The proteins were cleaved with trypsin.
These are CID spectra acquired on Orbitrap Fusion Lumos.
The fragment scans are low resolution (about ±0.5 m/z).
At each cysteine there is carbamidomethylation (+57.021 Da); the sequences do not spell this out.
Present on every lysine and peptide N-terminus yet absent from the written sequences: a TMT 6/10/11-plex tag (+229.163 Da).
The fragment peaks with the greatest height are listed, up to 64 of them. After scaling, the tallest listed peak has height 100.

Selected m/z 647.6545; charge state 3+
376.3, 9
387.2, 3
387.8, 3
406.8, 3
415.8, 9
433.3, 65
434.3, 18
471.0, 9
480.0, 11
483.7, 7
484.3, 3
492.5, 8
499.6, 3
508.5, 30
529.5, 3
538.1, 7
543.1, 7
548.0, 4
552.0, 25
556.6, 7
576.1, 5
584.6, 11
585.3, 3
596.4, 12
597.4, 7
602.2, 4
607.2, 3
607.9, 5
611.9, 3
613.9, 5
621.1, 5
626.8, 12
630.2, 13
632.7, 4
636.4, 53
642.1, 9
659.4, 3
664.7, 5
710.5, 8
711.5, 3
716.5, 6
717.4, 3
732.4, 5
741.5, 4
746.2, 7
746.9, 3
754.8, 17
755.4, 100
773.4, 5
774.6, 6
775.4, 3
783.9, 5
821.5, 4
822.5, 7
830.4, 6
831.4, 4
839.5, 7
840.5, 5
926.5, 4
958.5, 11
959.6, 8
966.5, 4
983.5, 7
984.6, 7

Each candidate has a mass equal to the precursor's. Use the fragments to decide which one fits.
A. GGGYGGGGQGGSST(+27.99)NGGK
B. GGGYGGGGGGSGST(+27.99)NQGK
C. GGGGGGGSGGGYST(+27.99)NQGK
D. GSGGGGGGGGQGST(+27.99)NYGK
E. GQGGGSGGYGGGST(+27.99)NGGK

Candidate D: GSGGGGGGGGQGST(+27.99)NYGK. Matched b and y ion counts: 4 for A, 4 for B, 7 for C, 19 for D and 3 for E.

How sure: 0.85
Peak labels:
376.3: y1
415.8: b10²⁺
433.3: y2
434.3: y2 M+1
471.0: b11-H2O²⁺
480.0: b11²⁺
508.5: b12²⁺
552.0: b13²⁺
584.6: y9²⁺
596.4: y3
659.4: b7
710.5: y4
711.5: y4 M+1
716.5: b8
717.4: b8 M+1
754.8: b16²⁺
773.4: b9
821.5: y5-H2O
822.5: y5-NH3
830.4: b10
831.4: b10 M+1
839.5: y5
926.5: y6
958.5: b11
959.6: b11 M+1
966.5: y7-NH3
983.5: y7